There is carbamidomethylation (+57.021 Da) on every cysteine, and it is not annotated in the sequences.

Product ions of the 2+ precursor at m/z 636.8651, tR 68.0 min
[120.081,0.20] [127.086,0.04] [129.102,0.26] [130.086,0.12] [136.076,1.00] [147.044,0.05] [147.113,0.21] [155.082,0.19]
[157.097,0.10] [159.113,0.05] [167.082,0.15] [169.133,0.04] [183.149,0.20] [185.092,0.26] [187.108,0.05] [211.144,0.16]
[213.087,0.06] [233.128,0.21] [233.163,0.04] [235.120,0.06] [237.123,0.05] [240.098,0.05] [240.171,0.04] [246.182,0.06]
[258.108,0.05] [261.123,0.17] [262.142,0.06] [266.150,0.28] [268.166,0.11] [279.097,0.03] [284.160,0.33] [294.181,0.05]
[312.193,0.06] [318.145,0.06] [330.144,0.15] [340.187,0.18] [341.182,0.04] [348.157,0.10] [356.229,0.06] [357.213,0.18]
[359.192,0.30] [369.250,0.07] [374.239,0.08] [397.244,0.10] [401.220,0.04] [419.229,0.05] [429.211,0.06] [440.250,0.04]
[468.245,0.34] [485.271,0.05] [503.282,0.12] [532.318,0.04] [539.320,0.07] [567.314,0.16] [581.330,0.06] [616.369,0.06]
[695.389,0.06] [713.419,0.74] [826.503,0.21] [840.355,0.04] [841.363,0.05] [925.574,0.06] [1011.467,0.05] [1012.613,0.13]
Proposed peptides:
1) YPSVLPLEQVK, 99%
Calculated mass: 1271.7125 Da
Mass error: +2.4 ppm
Explained intensity: 76%
Bonds covered: 9 of 10
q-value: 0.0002
From protein: V-type ATP synthase alpha chain (atpA, Q73M28)
Residues: 442-452
Protein's organism: Treponema denticola
Precursor neutral mass: 1271.716 Da
Order taken from the database: Y1-P2
What each peak is:
y1: 147.113
y2: 246.182
y3: 374.239
y4: 503.282
y5: 616.369
y6: 713.419
y6++: 357.213
y7: 826.503
y8: 925.574
y9: 1012.613
b2: 261.123
b3: 348.157
y1-H2O: 129.102
y1-NH3: 130.086
y3-H2O: 356.229
y4-H2O: 485.271
b3-H2O: 330.144
b4-H2O: 429.211
a2: 233.128
PS-CO internal: 157.097
SV-CO internal: 159.113
PS-H2O internal: 167.082
LP-CO internal: 183.149
PS internal: 185.092
SV internal: 187.108
LP internal: 211.144
EQ-H2O internal: 240.098
EQ internal: 258.108
PSV-H2O internal: 266.150
PSV internal: 284.160
PLE internal: 340.187
PSVL internal: 397.244
PLEQ internal: 468.245
PLEQV internal: 567.314
imm. Y: 136.076

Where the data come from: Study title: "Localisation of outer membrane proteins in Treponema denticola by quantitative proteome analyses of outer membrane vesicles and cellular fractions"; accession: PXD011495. Origin (species): Treponema denticola ATCC 35405. Conditions of this sample: strain: ATCC 35405. Digestion enzyme: trypsin. The experiment used Q Exactive as its mass spectrometer.